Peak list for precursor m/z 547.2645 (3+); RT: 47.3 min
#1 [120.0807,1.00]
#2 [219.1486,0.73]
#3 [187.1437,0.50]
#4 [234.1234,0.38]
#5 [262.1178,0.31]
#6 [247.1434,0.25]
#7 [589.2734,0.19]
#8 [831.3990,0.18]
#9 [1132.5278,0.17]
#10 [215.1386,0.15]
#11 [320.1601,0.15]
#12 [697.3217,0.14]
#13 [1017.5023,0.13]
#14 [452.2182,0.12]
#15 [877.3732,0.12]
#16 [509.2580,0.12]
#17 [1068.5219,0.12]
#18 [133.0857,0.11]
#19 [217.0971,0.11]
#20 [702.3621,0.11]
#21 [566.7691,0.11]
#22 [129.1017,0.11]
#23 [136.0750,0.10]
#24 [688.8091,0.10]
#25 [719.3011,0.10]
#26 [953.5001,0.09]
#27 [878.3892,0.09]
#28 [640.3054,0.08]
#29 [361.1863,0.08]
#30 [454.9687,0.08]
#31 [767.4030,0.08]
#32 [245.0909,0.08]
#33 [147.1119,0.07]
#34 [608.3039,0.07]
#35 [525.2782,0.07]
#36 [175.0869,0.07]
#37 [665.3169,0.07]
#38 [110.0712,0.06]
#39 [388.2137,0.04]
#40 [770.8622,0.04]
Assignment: VFNFDSVELHGTM(ox)K - confident
Precursor mass error: +0.3 ppm | Taxon: Homo sapiens | Precursor neutral mass: 1638.772 Da | Order not shown by the fragments: S6-V7, G11-M13
Annotation: 120.0807 is immonium F, 219.1486 is a2, 234.1234 is FN-CO internal, 262.1178 is FN internal, 247.1434 is b2, 589.2734 is y5, 831.3990 is y7, 1132.5278 is y10, 697.3217 is y12(2+), 1017.5023 is y9, 452.2182 is y4, 509.2580 is y9(2+), 702.3621 is y6, 566.7691 is y10(2+), 129.1017 is y1-H2O, 688.8091 is y12-NH3(2+), 953.5001 is y9-CH4SO, 640.3054 is y11(2+), 361.1863 is b3, 767.4030 is y7-CH4SO, 147.1119 is y1, 608.3039 is y11-CH4SO(2+), 525.2782 is y5-CH4SO, 665.3169 is b12-NH3(2+), 110.0712 is immonium H, 770.8622 is y13(2+)

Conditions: Taxonomy: Homo sapiens. Digestion of the proteins employed trypsin. MS2 fragmentation method: HCD.